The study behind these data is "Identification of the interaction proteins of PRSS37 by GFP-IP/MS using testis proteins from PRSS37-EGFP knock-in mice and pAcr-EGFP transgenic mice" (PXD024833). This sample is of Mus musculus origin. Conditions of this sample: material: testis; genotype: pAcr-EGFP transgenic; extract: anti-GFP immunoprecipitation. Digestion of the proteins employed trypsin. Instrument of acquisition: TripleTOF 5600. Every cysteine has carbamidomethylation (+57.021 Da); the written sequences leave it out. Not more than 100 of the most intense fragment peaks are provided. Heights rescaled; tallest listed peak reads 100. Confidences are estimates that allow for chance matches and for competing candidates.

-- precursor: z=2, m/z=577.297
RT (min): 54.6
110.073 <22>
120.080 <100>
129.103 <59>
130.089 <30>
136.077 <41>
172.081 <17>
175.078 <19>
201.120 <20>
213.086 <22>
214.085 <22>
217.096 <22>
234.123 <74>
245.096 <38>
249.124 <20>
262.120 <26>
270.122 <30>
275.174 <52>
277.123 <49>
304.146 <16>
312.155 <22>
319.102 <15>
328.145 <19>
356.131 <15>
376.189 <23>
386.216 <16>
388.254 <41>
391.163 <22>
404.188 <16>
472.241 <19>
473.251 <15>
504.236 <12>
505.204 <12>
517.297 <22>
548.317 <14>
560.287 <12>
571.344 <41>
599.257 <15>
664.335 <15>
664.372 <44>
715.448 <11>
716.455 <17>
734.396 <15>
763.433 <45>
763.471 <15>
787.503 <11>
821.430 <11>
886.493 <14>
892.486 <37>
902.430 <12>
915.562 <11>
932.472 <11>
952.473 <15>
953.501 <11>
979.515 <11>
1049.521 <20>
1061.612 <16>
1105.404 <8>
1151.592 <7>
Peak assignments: imm F = 120.080, a2 = 234.123, y1-H2O = 129.103, y3 = 275.174, y7 = 763.433, y6 = 664.372, y4 = 388.254, b2-NH3 = 245.096, y8 = 892.486, y1-NH3 = 130.089, b2 = 262.120, internal FEV = 376.189, b3 = 391.163, y5 = 517.297, y2-NH3 = 201.120
Possible identities:
- NFEVFEIGAK - 99%
PTMs: none | Chemical formula: C54H80N12O16 | Explained intensity: 46% | Cleavages seen: 6 of 9 | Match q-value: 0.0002 | Protein: Zona pellucida sperm-binding protein 3 receptor (Zp3r, Q60736) | Residues: 303-312 | Residues the ladder does not order: N1-F2, G8-K10